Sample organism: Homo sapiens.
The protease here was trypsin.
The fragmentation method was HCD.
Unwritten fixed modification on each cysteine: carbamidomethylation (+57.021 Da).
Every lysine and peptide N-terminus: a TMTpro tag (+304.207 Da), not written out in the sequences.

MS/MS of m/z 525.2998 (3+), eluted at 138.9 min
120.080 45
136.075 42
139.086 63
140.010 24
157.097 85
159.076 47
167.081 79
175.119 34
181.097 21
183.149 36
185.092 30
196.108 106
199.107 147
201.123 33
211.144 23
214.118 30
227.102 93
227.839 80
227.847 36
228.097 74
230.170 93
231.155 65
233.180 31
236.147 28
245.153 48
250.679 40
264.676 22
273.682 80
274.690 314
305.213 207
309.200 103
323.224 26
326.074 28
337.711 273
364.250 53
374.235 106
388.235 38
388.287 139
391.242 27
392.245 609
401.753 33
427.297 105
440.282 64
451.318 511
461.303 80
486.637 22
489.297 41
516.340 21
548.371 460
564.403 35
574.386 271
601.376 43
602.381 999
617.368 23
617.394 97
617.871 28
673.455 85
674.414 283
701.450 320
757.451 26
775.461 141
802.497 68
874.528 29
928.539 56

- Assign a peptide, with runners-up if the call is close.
  SPLVTGS[Phospho]PK (99%)

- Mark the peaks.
  b3	602.381
b1	392.245
y1	451.318
y2	548.371
b4	701.450
y2++	274.690
y4-H3PO4	674.414
y4-H3PO4++	337.711
a3	574.386
intact tag	305.213
y5-H3PO4	775.461
y3-H3PO4++	309.200
y3-H3PO4	617.394
a4	673.455
a2	461.303
b5	802.497
b7-H3PO4	928.539
a1	364.250
internal TG	159.076
b2	489.297
y5-H3PO4++	388.235
internal PL-CO	183.149
internal VT	201.123
y6-H3PO4	874.528
internal TGS[Phospho]	326.074
internal PL	211.144

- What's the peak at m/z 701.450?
  The ion b4 accounts for m/z 701.450: the first 4 residues (SPLV), charge 1+.

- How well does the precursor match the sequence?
  The calculated m/z is 525.2997, so the error is +0.1 ppm.

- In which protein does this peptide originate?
  Transcriptional activator MN1 (MN1, Q10571), residues 1075 to 1083.

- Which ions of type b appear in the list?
  b1, b2, b3, b4 and b5.